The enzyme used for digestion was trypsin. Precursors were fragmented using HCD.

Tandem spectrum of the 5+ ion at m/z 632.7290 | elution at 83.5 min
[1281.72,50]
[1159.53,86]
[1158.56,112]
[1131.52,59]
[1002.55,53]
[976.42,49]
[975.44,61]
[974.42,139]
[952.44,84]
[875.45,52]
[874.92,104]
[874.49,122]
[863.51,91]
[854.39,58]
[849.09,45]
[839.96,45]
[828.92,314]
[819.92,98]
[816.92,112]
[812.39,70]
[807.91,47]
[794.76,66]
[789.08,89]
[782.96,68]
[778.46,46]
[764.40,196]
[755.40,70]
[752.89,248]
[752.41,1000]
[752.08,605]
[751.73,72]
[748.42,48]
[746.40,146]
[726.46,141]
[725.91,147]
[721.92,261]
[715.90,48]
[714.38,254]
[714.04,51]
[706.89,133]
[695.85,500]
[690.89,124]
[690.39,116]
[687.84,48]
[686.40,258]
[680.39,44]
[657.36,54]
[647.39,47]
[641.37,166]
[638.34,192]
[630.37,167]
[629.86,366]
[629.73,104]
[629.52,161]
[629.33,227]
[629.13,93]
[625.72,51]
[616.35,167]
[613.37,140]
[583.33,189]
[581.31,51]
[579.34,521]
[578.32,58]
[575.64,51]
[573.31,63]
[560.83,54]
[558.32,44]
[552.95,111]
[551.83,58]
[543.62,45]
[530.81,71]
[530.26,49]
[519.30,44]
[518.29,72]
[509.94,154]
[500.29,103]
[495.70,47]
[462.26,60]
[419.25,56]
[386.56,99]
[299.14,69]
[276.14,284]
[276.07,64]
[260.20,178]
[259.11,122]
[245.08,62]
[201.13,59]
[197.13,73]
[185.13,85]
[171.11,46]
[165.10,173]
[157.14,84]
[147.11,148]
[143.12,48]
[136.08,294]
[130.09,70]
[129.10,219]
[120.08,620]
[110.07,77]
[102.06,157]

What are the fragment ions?
752.41 y12++, 695.85 y11++, 828.92 b13++, 136.08 Y immonium, 629.33 p-NH3^5, 129.10 y1-H2O+, 764.40 b12++, 638.34 y10++, 260.20 y2+, 102.06 E immonium, 509.94 b12+++, 147.11 y1+, 746.40 y6+, 726.46 b6+, 613.37 b5+, 706.89 b11++, 874.49 y7+, 816.92 y13++, 552.95 b13+++, 500.29 b4+, 819.92 b13-H2O++, 629.13 p-H2O^5, 863.51 b7+, 110.07 H immonium, 518.29 y4+, 755.40 b12-H2O++, 130.09 y1-NH3+, 551.83 b9-H2O++, 560.83 b9++, 1002.55 y8+, 807.91 y13-H2O++, 558.32 y9++

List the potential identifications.
* TRLELLHKEYEDEIDC(+57.02)LQKEVEELK	secure

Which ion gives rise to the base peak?
The ion y12++ gives the peak at m/z 752.41; it corresponds to the last 12 residues (IDCLQKEVEELK), charge 2+.

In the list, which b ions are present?
b4, b5, b6, b7, b9, b11, b12 and b13.

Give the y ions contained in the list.
y1, y2, y4, y6, y7, y8, y9, y10, y11, y12 and y13.